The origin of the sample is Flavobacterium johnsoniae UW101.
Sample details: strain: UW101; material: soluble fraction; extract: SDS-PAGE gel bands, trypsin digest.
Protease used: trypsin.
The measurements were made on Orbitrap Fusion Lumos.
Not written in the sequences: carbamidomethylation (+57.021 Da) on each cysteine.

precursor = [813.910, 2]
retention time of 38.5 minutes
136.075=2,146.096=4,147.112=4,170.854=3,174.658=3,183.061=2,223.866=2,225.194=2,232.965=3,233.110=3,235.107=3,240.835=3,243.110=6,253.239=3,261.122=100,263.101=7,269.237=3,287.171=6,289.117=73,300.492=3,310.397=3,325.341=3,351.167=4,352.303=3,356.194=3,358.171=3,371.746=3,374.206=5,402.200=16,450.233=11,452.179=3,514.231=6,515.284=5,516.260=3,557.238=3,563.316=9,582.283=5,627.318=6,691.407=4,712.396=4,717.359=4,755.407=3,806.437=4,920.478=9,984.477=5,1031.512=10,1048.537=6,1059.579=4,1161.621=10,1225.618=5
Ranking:
1. (+26.02)-DFILQNDKLYGM(+15.99)K - fairly high, 85%
Modifications: an acetaldehyde adduct on the N-terminus and oxidation on M12
Explained intensity: 76%
Bonds covered: 9 of 12
From protein: DNA-directed RNA polymerase subunit beta' (rpoC, A5FIJ4)
Precursor neutral mass: 1625.805 Da
Stretches of unproven order: D1-F2, N6-D7, G11-M12
Fragment matches: 147.112: y1, 351.167: y3, 514.231: y4, 627.318: y5, 755.407: y6, 984.477: y8, 1225.618: y10, 289.117: b2, 402.200: b3, 515.284: b4, 287.171: y3-64, 450.233: y4-64, 563.316: y5-64, 691.407: y6-64, 806.437: y7-64, 920.478: y8-64, 1048.537: y9-64, 1161.621: y10-64, 261.122: a2, 374.206: a3, 356.194: int(LQN), 358.171: int(NDK), 136.075: Y immonium